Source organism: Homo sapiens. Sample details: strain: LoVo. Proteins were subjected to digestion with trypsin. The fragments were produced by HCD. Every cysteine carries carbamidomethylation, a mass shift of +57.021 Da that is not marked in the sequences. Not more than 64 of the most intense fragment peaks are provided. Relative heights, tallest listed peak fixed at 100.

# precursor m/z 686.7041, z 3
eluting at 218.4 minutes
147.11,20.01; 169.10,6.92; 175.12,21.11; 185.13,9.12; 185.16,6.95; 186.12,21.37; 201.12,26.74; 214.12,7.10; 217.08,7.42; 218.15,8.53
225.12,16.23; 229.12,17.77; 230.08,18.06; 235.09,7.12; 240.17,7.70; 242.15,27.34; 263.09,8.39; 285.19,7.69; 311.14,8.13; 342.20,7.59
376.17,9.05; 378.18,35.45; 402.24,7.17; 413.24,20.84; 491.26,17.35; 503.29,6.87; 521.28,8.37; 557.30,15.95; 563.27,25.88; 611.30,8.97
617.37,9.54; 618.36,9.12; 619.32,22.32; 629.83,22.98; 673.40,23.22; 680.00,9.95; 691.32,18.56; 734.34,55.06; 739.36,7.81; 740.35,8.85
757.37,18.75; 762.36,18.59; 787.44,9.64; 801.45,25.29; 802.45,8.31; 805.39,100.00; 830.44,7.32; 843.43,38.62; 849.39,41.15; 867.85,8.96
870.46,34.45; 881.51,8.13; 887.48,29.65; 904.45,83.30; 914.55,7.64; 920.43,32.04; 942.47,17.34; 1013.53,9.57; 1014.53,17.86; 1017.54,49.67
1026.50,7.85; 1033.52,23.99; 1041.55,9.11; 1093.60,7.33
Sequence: LQSEVAELK[+43.0058]IVADQLCAK - very strong, 99%
Elemental formula: C88H152N24O30S
Monoisotopic mass: 2057.0827 Da
Share of listed intensity explained: 52%
From protein: IST1 homolog (IST1, P53990)
Species: Homo sapiens
Order not fixed by the main ion series: L1-Q2, S3-V5, A6-E7
Annotation: y1 = 147.11 | y2 = 218.15 | y3 = 378.18 | y4 = 491.26 | y5 = 619.32 | y6 = 734.34 | y7 = 805.39 | y8 = 904.45 | y9 = 1017.54 | b2 = 242.15 | b5 = 557.30 | b7 = 757.37 | b8 = 870.46 | b9 = 1041.55 | b9(2+) = 521.28 | y2-NH3 = 201.12 | b2-NH3 = 225.12 | b6-NH3 = 611.30 | b7-H2O = 739.36 | b7-NH3 = 740.35 | b11-H2O(2+) = 618.36 | int SE = 217.08 | int EV = 229.12 | int LK[+43.0058] = 285.19 | int VAEL = 413.24